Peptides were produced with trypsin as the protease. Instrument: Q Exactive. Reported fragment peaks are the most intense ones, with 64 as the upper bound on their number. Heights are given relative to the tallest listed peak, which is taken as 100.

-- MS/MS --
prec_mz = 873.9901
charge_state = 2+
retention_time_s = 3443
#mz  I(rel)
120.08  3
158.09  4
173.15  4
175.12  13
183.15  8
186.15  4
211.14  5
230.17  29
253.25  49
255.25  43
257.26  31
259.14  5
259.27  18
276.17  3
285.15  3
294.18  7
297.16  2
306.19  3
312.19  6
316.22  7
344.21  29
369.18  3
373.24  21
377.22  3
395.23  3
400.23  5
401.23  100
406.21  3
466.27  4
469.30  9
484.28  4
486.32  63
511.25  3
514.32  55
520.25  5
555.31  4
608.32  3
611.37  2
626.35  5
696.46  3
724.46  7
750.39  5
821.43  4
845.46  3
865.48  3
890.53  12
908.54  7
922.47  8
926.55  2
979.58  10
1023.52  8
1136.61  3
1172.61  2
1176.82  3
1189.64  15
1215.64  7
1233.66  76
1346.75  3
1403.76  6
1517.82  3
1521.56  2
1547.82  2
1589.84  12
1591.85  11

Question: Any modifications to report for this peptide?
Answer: Yes; a TMT 6/10/11-plex tag on the N-terminus.

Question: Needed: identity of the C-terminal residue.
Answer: Arginine (R)

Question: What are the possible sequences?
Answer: (+229.16)-NGIPLTTAAAANFTR (firm, 99%)

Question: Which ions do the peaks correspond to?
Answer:
120.08  imm(F)
158.09  y(1)-NH3
175.12  y(1)
183.15  int. IP-CO
211.14  int. IP
230.17  cleaved tag
259.14  y(2)-NH3
276.17  y(2)
285.15  int. AAAA
294.18  int. PLT-H2O
312.19  int. PLT
316.22  a(1)
344.21  b(1)
373.24  a(2)
401.23  b(2)
406.21  y(3)-NH3
484.28  int. PLTTA
486.32  a(3)
514.32  b(3)
520.25  y(4)-NH3
555.31  int. PLTTAA
608.32  y(5)
611.37  b(4)
696.46  a(5)
724.46  b(5)
750.39  y(7)
821.43  y(8)
865.48  p-NH3++
908.54  b(7)-H2O
922.47  y(9)
926.55  b(7)
979.58  b(8)-H2O
1023.52  y(10)
1136.61  y(11)
1215.64  y(12)-H2O
1233.66  y(12)
1346.75  y(13)
1403.76  y(14)

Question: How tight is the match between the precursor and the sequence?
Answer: Error +1.7 ppm vs. calculated m/z 873.9886.

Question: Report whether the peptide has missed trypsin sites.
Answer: Zero.

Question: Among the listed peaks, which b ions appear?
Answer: b1, b2, b3, b4, b5 and b7.

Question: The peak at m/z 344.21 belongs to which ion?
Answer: Ion: b(1). m/z: 344.21. Corresponds to the first residue (N), charge 1+.